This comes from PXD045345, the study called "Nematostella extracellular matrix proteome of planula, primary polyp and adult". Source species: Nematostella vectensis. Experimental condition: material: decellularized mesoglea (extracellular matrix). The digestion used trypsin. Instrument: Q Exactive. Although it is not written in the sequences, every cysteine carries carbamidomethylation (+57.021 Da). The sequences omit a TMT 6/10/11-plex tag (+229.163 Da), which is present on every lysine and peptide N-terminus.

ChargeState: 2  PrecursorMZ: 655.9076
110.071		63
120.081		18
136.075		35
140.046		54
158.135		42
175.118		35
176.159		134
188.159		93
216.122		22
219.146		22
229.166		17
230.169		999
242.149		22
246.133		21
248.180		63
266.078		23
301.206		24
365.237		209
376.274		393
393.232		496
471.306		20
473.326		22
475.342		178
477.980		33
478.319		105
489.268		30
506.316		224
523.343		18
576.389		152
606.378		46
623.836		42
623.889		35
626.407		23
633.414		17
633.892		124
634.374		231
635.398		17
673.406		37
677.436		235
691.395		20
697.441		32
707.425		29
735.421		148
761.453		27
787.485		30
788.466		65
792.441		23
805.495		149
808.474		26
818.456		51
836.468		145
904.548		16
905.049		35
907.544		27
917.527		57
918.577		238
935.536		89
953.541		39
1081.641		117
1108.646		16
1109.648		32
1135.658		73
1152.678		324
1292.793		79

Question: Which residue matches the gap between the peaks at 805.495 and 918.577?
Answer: The step is 113.082; leucine or isoleucine (L/I) has residue mass 113.084 and matches it.

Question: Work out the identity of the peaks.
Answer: 376.274 = y1 +K, 475.342 = y2 +V, 576.389 = y3 +T, 677.436 = y4 +T, 805.495 = y5 +Q, 918.577 = y6 +L, 393.232 = b1 +Y, 506.316 = b2 +L, 634.374 = b3 +Q, 735.421 = b4 +T, 836.468 = b5 +T, 935.536 = b6 +V, 787.485 = y5-H2O, 788.466 = y5-NH3, 818.456 = b5-H2O, 917.527 = b6-H2O, 365.237 = a1, 478.319 = a2, 606.378 = a3, 707.425 = a4, 808.474 = a5, 907.544 = a6, 242.149 = internal-LQ, 136.075 = immonium Y, 230.169 = tag ion

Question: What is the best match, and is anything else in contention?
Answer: YLQTTVK (prob. 0.99)

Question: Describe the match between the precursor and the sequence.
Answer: Taking 655.9078 as the calculated m/z, the error equals -0.4 ppm.

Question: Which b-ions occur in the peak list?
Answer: b1, b2, b3, b4, b5 and b6.

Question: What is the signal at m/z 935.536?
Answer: The m/z 935.536 peak is b6, meaning the first 6 residues (YLQTTV), charge 1+.